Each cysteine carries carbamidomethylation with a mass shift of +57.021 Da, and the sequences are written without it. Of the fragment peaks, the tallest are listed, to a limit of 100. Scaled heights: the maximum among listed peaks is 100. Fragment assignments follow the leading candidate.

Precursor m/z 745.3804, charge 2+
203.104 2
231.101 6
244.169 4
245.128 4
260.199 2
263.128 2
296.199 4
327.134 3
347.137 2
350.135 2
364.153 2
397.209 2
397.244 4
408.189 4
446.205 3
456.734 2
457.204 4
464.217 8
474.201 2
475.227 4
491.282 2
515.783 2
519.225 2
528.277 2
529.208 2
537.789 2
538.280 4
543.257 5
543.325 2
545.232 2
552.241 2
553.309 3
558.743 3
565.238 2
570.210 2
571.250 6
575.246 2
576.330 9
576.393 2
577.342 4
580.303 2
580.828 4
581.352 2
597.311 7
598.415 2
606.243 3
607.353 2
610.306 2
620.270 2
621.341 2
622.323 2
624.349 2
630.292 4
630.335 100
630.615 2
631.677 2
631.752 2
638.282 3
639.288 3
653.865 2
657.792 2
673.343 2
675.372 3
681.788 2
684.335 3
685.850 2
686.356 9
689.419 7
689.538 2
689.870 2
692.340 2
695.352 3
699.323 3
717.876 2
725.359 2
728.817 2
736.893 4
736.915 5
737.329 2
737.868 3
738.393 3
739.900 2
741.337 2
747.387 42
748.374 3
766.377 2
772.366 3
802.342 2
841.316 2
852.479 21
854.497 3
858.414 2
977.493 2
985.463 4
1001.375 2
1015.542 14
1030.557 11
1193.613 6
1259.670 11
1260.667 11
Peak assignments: 203.104 = a(2), 231.101 = b(2), 245.128 = int PF, 327.134 = int YY, 408.189 = int PFY, 457.204 = b(4)-H2O, 474.201 = int FYY, 475.227 = b(4), 576.330 = y(5), 620.270 = b(5)-H2O, 621.341 = y(10)-H2O^2, 630.335 = y(10)^2, 638.282 = b(5), 684.335 = int PFYYL, 685.850 = y(11)-H2O^2, 686.356 = y(11)-NH3^2, 689.419 = y(6), 852.479 = y(7), 1015.542 = y(8), 1259.670 = y(10), 1260.667 = y(10) M+1
Hits:
#1 TEPFYYLSVDKK (90%)
Formula: C71H104N14O21 | Theoretical neutral mass: 1488.7500 Da | Explained intensity: 46% | Cleavages seen: 5 of 11 | Measured neutral mass: 1488.746 Da | Order not shown by the fragments: T1-E2, P3-F4, S8-K12

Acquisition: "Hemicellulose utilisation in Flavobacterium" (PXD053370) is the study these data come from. Derived from Flavobacterium sp. F52. Experimental condition: strain: DSM2064 (UW101); material: whole cells; medium: minimal A medium with xyloglucan. Digestion: trypsin. Data acquired on Orbitrap Fusion.